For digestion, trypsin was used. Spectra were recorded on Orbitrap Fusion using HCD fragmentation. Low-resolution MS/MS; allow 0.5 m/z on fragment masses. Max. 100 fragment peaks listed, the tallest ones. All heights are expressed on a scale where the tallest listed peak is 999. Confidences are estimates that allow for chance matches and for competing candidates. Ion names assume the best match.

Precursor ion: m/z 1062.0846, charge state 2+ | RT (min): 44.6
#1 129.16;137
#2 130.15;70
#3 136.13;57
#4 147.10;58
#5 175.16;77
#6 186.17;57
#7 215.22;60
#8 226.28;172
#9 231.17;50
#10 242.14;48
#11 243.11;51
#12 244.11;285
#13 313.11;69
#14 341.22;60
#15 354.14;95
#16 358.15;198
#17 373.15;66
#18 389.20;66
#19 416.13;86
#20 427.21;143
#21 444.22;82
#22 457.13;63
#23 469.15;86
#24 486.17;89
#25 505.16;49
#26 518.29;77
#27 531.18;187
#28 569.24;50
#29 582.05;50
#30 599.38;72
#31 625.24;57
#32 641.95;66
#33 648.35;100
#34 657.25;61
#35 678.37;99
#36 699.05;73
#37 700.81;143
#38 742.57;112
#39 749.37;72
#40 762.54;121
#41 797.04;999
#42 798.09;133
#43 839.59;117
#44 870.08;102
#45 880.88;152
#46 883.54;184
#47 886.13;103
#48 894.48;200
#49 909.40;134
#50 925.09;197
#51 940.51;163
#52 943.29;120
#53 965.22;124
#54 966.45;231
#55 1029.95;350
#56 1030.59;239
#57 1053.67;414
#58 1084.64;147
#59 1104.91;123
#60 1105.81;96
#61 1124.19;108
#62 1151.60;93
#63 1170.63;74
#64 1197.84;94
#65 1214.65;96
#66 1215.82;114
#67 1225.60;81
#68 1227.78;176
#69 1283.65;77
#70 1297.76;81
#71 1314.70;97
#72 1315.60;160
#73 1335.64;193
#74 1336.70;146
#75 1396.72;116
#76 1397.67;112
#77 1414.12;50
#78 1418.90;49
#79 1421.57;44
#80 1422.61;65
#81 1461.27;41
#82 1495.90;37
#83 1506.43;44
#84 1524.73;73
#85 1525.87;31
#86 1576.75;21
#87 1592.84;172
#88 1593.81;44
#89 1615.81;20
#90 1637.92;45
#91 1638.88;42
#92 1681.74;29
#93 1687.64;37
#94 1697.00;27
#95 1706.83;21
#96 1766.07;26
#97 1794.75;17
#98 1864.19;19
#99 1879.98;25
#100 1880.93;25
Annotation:
y1-H2O 129.16
y1 147.10
b2 231.17
y2 244.11
y3-NH3 341.22
y3 358.15
b4 416.13
y4-NH3 469.15
y4 486.17
b5 531.18
y10 2+ 569.24
y5 599.38
y14 2+ 797.04
b16 2+ 883.54
b17 2+ 940.51
b11 1170.63
b12 1283.65
b13 1396.72
b13 13C 1397.67
y13 1495.90
b14 1524.73
b14 13C 1525.87
y14 1592.84
y14 13C 1593.81
b15 1637.92
b15 13C 1638.88
b16 1766.07
b17 1879.98
b17 13C 1880.93
Putative peptide: MVGKDPRSDIALIQIQNPK (secure, 99%)
Molecular formula: C92H159N27O28S | Cleavages seen: 13 of 18 | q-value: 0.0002 | Stretches of unproven order: M1-V2, G3-K4, R7-D9, I10-A11